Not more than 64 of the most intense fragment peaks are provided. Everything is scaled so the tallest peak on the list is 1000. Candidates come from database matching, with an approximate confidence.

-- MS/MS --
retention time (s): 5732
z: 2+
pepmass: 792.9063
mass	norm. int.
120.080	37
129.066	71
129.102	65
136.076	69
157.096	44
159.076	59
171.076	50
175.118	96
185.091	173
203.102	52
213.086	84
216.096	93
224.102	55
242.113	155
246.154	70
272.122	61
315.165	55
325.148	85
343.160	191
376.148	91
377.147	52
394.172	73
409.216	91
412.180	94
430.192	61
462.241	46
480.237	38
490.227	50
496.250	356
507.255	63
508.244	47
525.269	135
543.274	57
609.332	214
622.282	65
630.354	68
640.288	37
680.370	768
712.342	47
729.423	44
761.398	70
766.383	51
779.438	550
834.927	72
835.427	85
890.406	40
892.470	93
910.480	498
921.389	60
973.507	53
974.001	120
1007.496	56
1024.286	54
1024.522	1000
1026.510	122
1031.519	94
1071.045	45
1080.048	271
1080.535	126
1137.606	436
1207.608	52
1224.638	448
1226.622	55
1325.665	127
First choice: GTTTSLNMVALSYAR
Assignment confidence: almost certain, 99%
Modified residues: none
Formula: C67H113N19O23S
Calculated monoisotopic mass: 1583.7977 Da
Error: +0.2 ppm
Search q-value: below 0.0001
Residues the ladder does not order: G1-T2
Peak annotations:
* 136.076 = imm(Y)
* 159.076 = b2
* 175.118 = y1
* 185.091 = internal TT-18
* 203.102 = internal TT
* 242.113 = b3-18
* 246.154 = y2
* 315.165 = internal SLN
* 343.160 = b4-18
* 409.216 = y3
* 430.192 = b5-18
* 496.250 = y4
* 543.274 = b6-18
* 609.332 = y5
* 680.370 = y6
* 779.438 = y7
* 892.470 = y8-18
* 910.480 = y8
* 1007.496 = y9-17
* 1024.522 = y9
* 1137.606 = y10
* 1207.608 = y11-17
* 1224.638 = y11
* 1325.665 = y12

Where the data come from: The sample originates from Bacillus atrophaeus ATCC 9372. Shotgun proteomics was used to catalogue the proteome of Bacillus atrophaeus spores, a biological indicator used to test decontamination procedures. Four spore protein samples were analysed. Sample conditions: strain: ATCC 9372; material: spores; extract: SDS-PAGE single band, trypsin digest. Protease used: trypsin. Measured on Q Exactive HF.